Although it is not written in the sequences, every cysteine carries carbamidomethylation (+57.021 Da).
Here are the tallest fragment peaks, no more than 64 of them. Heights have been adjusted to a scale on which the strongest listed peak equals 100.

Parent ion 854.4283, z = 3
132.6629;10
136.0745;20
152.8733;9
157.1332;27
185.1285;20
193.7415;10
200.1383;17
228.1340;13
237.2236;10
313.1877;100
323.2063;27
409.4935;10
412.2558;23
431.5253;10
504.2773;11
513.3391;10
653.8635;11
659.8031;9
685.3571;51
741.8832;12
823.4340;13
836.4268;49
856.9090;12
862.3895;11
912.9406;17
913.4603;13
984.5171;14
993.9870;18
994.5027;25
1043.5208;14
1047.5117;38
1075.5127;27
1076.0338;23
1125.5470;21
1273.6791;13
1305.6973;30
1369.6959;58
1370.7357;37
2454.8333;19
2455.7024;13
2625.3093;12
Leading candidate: AIQVYYNPDQPPKPGM[Oxidation]IEGATQK
Conf.: 0.90
Modifications: oxidation on M16; Calculated mass: 2560.2632 Da; Precursor mass error: -0.0 ppm; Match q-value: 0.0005; Protein match: Fibrinogen gamma chain (Fgg, P02680); Position in protein: 89-111; Taxon: Rattus norvegicus
Peak labels: 504.2773 [y5] | 1047.5117 [y10] | 685.3571 [y13++ +PPK] | 993.9870 [y18++] | 1075.5127 [y19++ +Y] | 185.1285 [b2 +AI] | 313.1877 [b3 +Q] | 412.2558 [b4 +V] | 1043.5208 [y19-CH4SO++] | 157.1332 [a2] | 200.1383 [internal QV-CO] | 228.1340 [internal QV] | 323.2063 [internal PPK] | 136.0745 [immonium Y]

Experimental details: The sample was prepared from Rattus norvegicus. The digestion used trypsin. The spectra come from Orbitrap Exploris 480, and fragmentation was by HCD.